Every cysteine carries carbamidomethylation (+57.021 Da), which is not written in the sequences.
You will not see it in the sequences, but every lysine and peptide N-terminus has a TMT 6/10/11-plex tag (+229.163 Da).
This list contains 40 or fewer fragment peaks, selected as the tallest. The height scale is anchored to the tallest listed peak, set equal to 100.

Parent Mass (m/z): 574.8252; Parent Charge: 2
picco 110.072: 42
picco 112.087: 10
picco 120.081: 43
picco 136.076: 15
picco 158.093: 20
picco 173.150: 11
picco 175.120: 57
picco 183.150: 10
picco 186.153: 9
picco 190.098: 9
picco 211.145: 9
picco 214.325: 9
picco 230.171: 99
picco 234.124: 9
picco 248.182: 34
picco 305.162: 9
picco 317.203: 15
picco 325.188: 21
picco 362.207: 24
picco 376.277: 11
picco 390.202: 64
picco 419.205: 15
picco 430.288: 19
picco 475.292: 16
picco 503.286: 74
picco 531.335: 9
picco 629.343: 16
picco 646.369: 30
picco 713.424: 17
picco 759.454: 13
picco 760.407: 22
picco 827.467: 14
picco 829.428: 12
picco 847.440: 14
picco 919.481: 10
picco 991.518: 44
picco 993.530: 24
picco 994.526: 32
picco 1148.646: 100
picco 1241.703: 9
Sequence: CLPLNFR
Match probability: 98%
Mods: only the fixed ones
Chemical formula: C49[13C]4H86N13[15N]O12S
Precursor mass error: -1.4 ppm
Share of listed intensity explained: 65%
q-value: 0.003
What each peak is:
- y1 +R, 175.120
- y5, 646.369
- y6 +L, 759.454
- b1 +C, 390.202
- b2 +L, 503.286
- b4 +PL, 713.424
- b5 +N, 827.467
- y1-NH3, 158.093
- y2-NH3, 305.162
- y3-NH3, 419.205
- y5-NH3, 629.343
- a1, 362.207
- a2, 475.292
- precursor, 1148.646
- internal LP-CO, 183.150
- internal LP, 211.145
- internal PLN, 325.188
- immonium R-NH3, 112.087
- immonium F, 120.081
- cleaved tag, 230.171

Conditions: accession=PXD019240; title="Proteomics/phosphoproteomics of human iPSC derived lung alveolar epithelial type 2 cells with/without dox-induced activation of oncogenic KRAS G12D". Sample species: Homo sapiens. enzyme=trypsin. Note that the instrument was Q Exactive HF-X. Charge deconvolution was applied to those fragments whose charge was readable.